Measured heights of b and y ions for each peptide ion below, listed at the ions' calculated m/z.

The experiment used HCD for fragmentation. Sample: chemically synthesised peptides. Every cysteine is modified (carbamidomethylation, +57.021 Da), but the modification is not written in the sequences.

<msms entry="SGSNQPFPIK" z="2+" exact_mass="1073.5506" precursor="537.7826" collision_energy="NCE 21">
<masses>145.061 147.113 232.093 260.197 346.136 357.250 422.240 465.756 474.194 494.267 504.318 571.247 601.371 718.315 729.429 815.368 843.472 928.452 930.504 987.526</masses>
<heights>70 270 80 40 110 629 60 170 400 60 50 20 999 250 130 20 140 200 100 10</heights>
<ann>"b2" "y1" "b3" "y2" "b4" "y3" "y7(2+)" "y8(2+)" "b5" "y9(2+)" "y4" "b6" "y5" "b7" "y6" "b8" "y7" "b9" "y8" "y9"</ann>
</msms>

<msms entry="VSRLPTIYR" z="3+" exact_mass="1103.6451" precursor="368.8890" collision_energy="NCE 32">
<masses>175.119 228.650 277.176 325.187 338.182 343.209 451.266 456.293 459.780 503.296 552.314 649.367 654.393 762.451</masses>
<heights>360 10 20 40 320 270 290 180 60 999 200 270 60 100</heights>
<ann>"y1" "b4(2+)" "b5(2+)" "y5(2+)" "y2" "b3" "y3" "b4" "y7(2+)" "y8(2+)" "y4" "y5" "b6" "y6"</ann>
</msms>

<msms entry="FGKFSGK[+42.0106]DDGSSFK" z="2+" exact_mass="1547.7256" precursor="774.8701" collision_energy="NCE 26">
<masses>147.113 294.181 333.192 381.213 468.245 480.261 525.267 567.293 640.294 672.825 701.336 755.321 794.420 909.446 925.426 982.448 1024.473 1069.480 1216.548 1255.559 1402.627</masses>
<heights>140 110 360 120 40 629 330 220 200 749 460 200 80 120 140 559 250 999 999 40 140</heights>
<ann>"y1" "y2" "b3" "y3" "y4" "b4" "y5" "b5" "y6" "y12(2+)" "y13(2+)" "y7" "b7" "b8" "y8" "y9" "b9" "y10" "y11" "b12" "b13"</ann>
</msms>

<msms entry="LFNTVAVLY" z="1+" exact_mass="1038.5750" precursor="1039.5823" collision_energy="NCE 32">
<masses>261.160 375.203 476.250 575.319 646.356 745.424</masses>
<heights>567 507 999 447 895 253</heights>
<ann>"b2" "b3" "b4" "b5" "b6" "b7"</ann>
</msms>

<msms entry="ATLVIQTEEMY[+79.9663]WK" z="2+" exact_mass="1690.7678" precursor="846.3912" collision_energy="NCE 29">
<masses>147.113 286.176 385.245 576.222 654.273 707.262 965.347 1066.395 1194.454 1307.538 1406.606</masses>
<heights>80 450 529 110 80 100 110 599 90 999 220</heights>
<ann>"y1" "b3" "b4" "y3" "y9(2+)" "y4" "y6" "y7" "y8" "y9" "y10"</ann>
</msms>

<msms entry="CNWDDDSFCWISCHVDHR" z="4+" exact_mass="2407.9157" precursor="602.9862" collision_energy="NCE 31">
<masses>175.119 275.081 312.178 332.170 412.185 427.205 455.701 457.201 461.160 506.224 512.243 526.273 576.187 605.283 663.332 685.298 691.214 758.832 802.348 806.241 823.363 893.273 910.395 1023.479 1040.341</masses>
<heights>190 150 999 90 40 130 519 160 80 30 470 120 110 659 130 749 110 110 70 140 100 190 430 150 30</heights>
<ann>"y1" "b2" "y2" "y5(2+)" "y6(2+)" "y3" "y7(2+)" "y10(3+)" "b3" "y11(3+)" "y8(2+)" "y4" "b4" "y9(2+)" "y5" "y10(2+)" "b5" "y11(2+)" "y12(2+)" "b6" "y6" "b7" "y7" "y8" "b8"</ann>
</msms>

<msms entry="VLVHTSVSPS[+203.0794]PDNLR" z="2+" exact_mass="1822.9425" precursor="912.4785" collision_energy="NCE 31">
<masses>175.119 213.160 312.228 402.246 449.287 550.335 614.326 637.367 736.435 756.868 806.402 823.467 1001.490 1088.522 1187.590 1274.622 1375.670 1512.729</masses>
<heights>50 380 60 400 679 480 120 180 210 549 60 210 599 999 270 779 859 160</heights>
<ann>"y1" "b2" "b3" "y3" "b4" "b5" "y5" "b6" "b7" "y12(2+)" "y13(2+)" "b8" "y7" "y8" "y9" "y10" "y11" "y12"</ann>
</msms>

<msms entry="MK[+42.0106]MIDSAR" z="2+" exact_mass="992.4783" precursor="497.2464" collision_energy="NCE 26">
<masses>175.119 302.153 333.188 431.726 433.194 448.215 546.278 561.299 661.305 692.340 862.445</masses>
<heights>20 460 100 180 130 150 10 280 10 999 150</heights>
<ann>"y1" "b2" "y3" "y7(2+)" "b3" "y4" "b4" "y5" "b5" "y6" "y7"</ann>
</msms>

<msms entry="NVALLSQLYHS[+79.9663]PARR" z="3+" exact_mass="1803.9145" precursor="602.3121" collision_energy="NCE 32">
<masses>175.119 214.119 285.156 398.240 483.719 499.310 540.261 604.290 647.806 704.348 760.890 796.409 845.943 966.431 1079.515 1294.605</masses>
<heights>70 190 130 40 20 40 30 10 300 410 360 999 20 30 10 10</heights>
<ann>"y1" "b2" "b3" "b4" "y7(2+)" "y4" "y8(2+)" "y9(2+)" "y10(2+)" "y11(2+)" "y12(2+)" "y13(2+)" "y14(2+)" "y7" "y8" "y10"</ann>
</msms>